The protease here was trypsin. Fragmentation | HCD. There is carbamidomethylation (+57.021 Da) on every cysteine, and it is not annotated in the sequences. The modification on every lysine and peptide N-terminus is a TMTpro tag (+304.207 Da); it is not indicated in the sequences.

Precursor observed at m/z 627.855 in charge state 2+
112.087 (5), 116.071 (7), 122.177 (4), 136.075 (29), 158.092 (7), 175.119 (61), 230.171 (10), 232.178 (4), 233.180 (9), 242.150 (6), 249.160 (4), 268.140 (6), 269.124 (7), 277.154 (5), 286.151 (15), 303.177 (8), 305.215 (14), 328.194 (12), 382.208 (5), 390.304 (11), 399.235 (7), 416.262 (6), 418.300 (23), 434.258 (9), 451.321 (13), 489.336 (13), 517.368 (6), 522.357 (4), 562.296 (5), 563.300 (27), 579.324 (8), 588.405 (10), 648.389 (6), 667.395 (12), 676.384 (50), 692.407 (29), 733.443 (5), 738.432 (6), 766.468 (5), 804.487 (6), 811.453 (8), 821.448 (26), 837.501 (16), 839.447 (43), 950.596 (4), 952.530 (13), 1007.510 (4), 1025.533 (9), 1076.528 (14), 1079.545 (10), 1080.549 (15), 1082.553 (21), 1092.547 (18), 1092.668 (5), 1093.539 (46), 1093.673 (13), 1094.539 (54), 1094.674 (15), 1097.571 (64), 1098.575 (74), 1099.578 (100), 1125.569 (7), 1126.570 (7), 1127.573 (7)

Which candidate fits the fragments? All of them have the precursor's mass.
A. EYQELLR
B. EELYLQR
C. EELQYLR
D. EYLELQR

Best fit: B
Matches among the b and y ions: 3 for A, 11 for B, 7 for C and 7 for D.

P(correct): 99%
Assignments: imm. R-NH3 (112.09) | imm. Y (136.08) | y_1-NH3 (158.09) | y_1 (175.12) | y_2-NH3 (286.15) | y_2 (303.18) | whole tag (305.22) | y_3-NH3 (399.24) | y_3 (416.26) | b_1 (434.26) | y_4-NH3 (562.30) | b_2 (563.30) | y_4 (579.32) | a_3 (648.39) | b_3 (676.38) | y_5 (692.41) | a_4 (811.45) | y_6 (821.45) | b_4 (839.45) | b_5 (952.53)